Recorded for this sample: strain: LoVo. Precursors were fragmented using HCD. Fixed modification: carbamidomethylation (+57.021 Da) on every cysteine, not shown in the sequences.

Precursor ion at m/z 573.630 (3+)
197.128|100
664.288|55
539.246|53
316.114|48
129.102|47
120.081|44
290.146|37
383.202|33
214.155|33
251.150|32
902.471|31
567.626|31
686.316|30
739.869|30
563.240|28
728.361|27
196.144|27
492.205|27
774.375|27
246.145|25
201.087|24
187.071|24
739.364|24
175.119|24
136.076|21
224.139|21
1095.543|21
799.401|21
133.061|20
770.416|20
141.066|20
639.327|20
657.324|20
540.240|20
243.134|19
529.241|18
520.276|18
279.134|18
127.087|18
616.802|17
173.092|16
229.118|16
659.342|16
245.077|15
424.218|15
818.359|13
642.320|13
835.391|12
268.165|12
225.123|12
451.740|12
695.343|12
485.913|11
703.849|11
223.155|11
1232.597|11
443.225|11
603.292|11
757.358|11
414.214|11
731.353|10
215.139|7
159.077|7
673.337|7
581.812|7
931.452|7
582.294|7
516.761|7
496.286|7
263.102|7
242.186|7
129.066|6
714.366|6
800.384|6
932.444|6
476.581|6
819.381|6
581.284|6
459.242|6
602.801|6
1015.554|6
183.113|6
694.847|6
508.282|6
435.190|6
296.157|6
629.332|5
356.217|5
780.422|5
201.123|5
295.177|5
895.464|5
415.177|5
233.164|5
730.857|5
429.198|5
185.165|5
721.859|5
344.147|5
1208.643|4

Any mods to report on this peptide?
No, none to report.

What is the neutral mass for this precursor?
It comes to 1717.868 Da, via (m/z − 1.00728) × 3.

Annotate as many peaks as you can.
133.061: y1 +N
246.145: y2 +I
383.202: y3 +H
496.286: y4 +I
659.342: y5 +Y
774.375: y6 +D
902.471: y7 +K
451.740: y7 2+
1015.554: y8 +L
508.282: y8 2+
581.812: y9 2+ +F
639.327: y10 2+ +D
703.849: y11 2+ +E
739.364: y12 2+ +A
229.118: y2-NH3
642.320: y5-NH3
757.358: y6-NH3
443.225: y7-NH3 2+
694.847: y11-H2O 2+
695.343: y11-NH3 2+
730.857: y12-NH3 2+
224.139: b2-H2O
225.123: b2-NH3
295.177: b3-H2O
296.157: b3-NH3
424.218: b4-H2O
539.246: b5-H2O
686.316: b6-H2O
799.401: b7-H2O
800.384: b7-NH3
603.292: b10-H2O 2+
728.361: b12-H2O 2+
214.155: a2
567.626: precursor-H2O 3+
173.092: internal AE-CO
201.087: internal AE
223.155: internal IH-CO
242.186: internal LK
245.077: internal ED
251.150: internal IH
263.102: internal DF
316.114: internal AED
414.214: internal YIH
429.198: internal LAED
520.276: internal LKDY
529.241: internal DYIH
120.081: imm(F)
136.076: imm(Y)
739.869: y12 2+ M+1

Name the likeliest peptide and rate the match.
{"QLAEDFLKDYIHIN": 0.99}

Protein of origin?
Probable ATP-dependent RNA helicase DDX5 (DDX5, P17844), residues 288 to 301.

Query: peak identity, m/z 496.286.
For m/z 496.286, the assignment is y4: the last 4 residues (IHIN), charge 1+.